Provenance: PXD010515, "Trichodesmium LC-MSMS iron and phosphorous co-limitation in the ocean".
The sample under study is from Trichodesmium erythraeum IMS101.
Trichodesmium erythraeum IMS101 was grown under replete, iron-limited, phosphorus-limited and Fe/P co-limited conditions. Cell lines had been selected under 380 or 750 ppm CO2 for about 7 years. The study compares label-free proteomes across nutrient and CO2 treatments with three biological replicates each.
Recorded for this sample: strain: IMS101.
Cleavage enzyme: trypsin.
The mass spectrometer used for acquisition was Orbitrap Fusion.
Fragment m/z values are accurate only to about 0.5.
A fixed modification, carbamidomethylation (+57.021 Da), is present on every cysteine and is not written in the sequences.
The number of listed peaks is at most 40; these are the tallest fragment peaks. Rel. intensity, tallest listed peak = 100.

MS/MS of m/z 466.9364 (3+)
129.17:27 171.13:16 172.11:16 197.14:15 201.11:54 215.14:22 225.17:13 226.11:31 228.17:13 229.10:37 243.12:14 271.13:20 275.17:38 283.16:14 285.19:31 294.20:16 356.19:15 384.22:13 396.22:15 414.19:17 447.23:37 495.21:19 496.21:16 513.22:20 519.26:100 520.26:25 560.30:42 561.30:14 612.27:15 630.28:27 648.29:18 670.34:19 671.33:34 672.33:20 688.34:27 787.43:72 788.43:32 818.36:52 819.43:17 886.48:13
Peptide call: VELGNVVQIGDKK
Reliability: 99%
Runners-up: nothing close
Molecular formula: C61H107N17O20; Monoisotopic mass: 1397.7878 Da; Explained intensity: 43%; Cleavages seen: 7 of 12; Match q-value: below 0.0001; Source protein: Glycine cleavage T protein (Aminomethyl transferase) (Tery_4696, Q10VR5); Position in protein: 284-296; Protein's organism: Trichodesmium erythraeum
Marked peaks: 201.11 = a2, 229.10 = b2, 275.17 = y2, 356.19 = b7²⁺, 447.23 = y4, 495.21 = b5-H2O, 513.22 = b5, 560.30 = y5, 561.30 = y5 iso1, 612.27 = b6, 670.34 = y6-H2O, 688.34 = y6, 787.43 = y7, 788.43 = y7 iso1, 886.48 = y8